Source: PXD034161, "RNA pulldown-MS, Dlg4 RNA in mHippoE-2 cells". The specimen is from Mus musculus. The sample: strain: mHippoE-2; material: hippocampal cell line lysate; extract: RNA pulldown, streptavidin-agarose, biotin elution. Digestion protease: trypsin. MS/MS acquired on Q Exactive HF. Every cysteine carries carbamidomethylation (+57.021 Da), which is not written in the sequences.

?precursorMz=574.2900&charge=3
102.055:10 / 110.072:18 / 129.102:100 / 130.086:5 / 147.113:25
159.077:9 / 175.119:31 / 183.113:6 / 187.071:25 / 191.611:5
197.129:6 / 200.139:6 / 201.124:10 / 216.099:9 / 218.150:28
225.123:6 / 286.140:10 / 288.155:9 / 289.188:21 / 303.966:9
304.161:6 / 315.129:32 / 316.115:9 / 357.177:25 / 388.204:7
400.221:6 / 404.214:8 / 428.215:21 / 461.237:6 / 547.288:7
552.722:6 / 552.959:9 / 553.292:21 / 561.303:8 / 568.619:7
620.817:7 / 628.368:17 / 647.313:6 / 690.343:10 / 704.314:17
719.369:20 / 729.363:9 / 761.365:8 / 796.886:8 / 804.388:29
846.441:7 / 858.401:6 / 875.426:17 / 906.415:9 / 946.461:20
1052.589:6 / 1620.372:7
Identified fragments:
175.12: y1
304.16: y2
561.30: y4
690.34: y5
804.39: y6
875.43: y7
946.46: y8
647.31: y11(2+)
761.37: y13(2+)
796.89: y14(2+)
200.14: b2
628.37: b6
388.20: b7(2+)
846.44: b8
858.40: y7-NH3
729.36: y13-CH4SO(2+)
183.11: b2-NH3
552.96: precursor-CH4SO(3+)
568.62: precursor-NH3(3+)
315.13: internal ANE
102.06: Imm-E
Peptide: KAVESLM(ox)AANEEKER
Match confidence: near certain
Modifications: oxidation on M7; Calculated mass: 1719.8461 Da; Explained intensity: 35%; Bonds covered: 11 of 14; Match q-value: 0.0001; From protein: Liprin-beta-1 (Ppfibp1, Q8C8U0); Position in protein: 279-293; Species: Mus musculus; Neutral mass: 1719.848 Da; Order not fixed by the main ion series: V3-E4, S5-L6, E12-K13